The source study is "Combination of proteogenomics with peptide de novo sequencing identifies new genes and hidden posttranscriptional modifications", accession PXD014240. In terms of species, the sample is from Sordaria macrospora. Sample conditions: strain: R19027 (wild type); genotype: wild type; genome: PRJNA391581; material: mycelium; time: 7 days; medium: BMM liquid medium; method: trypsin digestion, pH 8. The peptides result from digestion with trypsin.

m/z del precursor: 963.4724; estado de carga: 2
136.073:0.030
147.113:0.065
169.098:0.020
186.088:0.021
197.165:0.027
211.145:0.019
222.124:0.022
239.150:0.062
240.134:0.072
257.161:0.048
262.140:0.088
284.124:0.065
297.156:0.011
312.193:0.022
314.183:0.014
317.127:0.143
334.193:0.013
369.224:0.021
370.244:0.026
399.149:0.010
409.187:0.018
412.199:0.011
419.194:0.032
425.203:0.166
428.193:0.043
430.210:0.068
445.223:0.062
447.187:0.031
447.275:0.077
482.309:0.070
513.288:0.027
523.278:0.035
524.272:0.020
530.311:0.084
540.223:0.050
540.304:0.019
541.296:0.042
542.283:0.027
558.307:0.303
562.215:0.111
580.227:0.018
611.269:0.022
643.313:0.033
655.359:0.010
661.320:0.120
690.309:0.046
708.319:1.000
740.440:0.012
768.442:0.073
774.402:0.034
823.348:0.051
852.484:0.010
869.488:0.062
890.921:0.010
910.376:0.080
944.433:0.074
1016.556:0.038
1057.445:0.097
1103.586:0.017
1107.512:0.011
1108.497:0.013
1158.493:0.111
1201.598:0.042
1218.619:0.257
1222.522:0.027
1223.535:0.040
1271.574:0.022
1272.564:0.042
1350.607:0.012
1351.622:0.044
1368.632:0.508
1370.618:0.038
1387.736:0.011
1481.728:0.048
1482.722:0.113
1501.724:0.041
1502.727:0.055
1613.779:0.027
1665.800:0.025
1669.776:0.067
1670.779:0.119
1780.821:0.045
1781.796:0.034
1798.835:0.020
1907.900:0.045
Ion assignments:
147.113 y1
262.140 y2
425.203 y3
540.223 y4
611.269 y5
708.319 y6
823.348 y7
910.376 y8
1057.445 y9
1158.493 y10
1271.574 y11
1368.632 y12
1481.728 y13
1669.776 y15
257.161 b2
314.183 b3
445.223 b4
558.307 b5
655.359 b6
768.442 b7
869.488 b8
1016.556 b9
1103.586 b10
1218.619 b11
1501.724 b14
690.309 y6-H2O
1350.607 y12-H2O
1780.821 y16-NH3
239.150 b2-H2O
240.134 b2-NH3
297.156 b3-NH3
428.193 b4-NH3
1201.598 b11-NH3
530.311 a5
169.098 int. PA
186.088 int. QG
211.145 int. LP
284.124 int. DPA
312.193 int. PLT
317.127 int. QGM
399.149 int. DPAD
430.210 int. QGML
447.187 int. FSDP
562.215 int. PADYD
661.320 int. PLTFSD
136.073 Y immonium
1502.727 b14 iso1
1670.779 y15 iso1
Peptide matches:
* KQGMLPLTFSDPADYDK (prob. 0.99)
Mods: none
Share of listed intensity explained: 80%
Backbone bonds with an ion: 15 of 16
From protein: Aconitate hydratase, mitochondrial (SMACR_03518, A0A8S9A201)
Protein positions: 668-684
Neutral mass: 1924.930 Da